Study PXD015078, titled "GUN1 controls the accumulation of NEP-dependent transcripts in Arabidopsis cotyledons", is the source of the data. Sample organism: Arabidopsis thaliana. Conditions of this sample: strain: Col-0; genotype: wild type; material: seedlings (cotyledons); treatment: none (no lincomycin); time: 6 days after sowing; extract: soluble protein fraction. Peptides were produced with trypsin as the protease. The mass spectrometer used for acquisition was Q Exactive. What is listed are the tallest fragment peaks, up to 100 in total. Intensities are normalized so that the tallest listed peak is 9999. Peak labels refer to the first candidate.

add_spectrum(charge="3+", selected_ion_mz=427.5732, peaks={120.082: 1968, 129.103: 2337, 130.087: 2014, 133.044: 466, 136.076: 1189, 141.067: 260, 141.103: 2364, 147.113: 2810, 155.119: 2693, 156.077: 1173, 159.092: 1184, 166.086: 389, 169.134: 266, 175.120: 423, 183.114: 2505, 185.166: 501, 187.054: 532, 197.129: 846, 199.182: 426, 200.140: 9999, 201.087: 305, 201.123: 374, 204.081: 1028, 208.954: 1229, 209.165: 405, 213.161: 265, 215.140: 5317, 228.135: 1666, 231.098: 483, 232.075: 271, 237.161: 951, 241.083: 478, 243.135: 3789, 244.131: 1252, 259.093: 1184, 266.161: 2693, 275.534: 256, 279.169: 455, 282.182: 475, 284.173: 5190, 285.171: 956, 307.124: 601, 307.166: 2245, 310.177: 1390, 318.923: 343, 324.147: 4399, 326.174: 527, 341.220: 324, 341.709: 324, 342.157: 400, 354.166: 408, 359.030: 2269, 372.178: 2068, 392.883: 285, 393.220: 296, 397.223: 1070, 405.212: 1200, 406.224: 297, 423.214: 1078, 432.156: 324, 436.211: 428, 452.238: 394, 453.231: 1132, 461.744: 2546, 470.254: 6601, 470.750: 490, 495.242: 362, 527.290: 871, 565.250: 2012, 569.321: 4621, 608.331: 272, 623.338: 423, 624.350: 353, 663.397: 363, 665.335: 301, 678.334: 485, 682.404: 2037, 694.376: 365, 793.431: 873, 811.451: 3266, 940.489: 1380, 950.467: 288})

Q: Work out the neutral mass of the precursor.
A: It is 1279.698 Da, since (m/z − 1.00728) × 3 gives that value.

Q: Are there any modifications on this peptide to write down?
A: None.

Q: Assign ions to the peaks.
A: {"147.113": "y1 +K", "284.173": "y2 +H", "569.321": "y4 +VW", "682.404": "y5 +I", "341.709": "y5++", "406.224": "y6++ +E", "940.489": "y7 +E", "470.750": "y7++", "527.290": "y8++ +L", "228.135": "b2 +NI", "341.220": "b3 +L", "470.254": "b4 +E", "811.451": "b7 +EIV", "129.103": "y1-H2O", "130.087": "y1-NH3", "266.161": "y2-H2O", "452.238": "y3-H2O", "397.223": "y6-H2O++", "461.744": "y7-H2O++", "453.231": "b4-NH3", "694.376": "b6-H2O", "200.140": "a2", "185.166": "internal IV-CO", "213.161": "internal IV", "215.140": "internal LE-CO", "231.098": "internal EE-CO", "241.083": "internal EE-H2O", "243.135": "internal LE", "259.093": "internal EE", "324.147": "internal WH", "354.166": "internal LEE-H2O", "372.178": "internal LEE", "423.214": "internal VWH", "159.092": "Imm-W"}

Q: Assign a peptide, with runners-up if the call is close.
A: NILEEIVWHK
Assignment confidence: very strong

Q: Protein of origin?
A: indole-3-glycerol-phosphate synthase (AT9943_LOCUS21613, A0A7G2FGM4), residues 211 to 220 (not unique: other genes encoding it, 1).